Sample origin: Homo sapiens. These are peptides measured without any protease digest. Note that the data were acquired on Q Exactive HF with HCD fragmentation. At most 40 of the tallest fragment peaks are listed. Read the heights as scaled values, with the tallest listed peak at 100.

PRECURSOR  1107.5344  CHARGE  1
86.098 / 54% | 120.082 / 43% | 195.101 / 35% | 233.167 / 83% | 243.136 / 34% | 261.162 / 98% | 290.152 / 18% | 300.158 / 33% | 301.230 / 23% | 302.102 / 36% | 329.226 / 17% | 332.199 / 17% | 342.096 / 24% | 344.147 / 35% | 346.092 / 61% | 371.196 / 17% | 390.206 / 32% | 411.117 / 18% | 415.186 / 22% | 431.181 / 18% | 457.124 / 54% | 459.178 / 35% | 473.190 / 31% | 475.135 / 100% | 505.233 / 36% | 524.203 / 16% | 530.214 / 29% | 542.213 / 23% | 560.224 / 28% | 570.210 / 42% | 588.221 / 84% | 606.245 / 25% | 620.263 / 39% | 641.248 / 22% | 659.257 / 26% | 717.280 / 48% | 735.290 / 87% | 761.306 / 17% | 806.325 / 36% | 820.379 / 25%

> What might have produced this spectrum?
- FLEDDDIAAV (0.98)

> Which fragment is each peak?
- 261.162: b2
- 390.206: b3
- 505.233: b4
- 620.263: b5
- 735.290: b6
- 717.280: b6-H2O
- 233.167: a2
- 300.158: internal DIA
- 344.147: internal DDI
- 346.092: internal DDD
- 371.196: internal DIAA
- 415.186: internal DDIA
- 459.178: internal DDDI
- 473.190: internal LEDD
- 475.135: internal EDDD
- 86.098: L/I immonium
- 120.082: F immonium

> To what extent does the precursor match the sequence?
Compared with the calculated m/z (1107.5204), the error amounts to +12.6 ppm.

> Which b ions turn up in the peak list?
b2, b3, b4, b5 and b6.

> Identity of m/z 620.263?
The peak at m/z 620.263 is the ion b5, which here means the first 5 residues (FLEDD), charge 1+.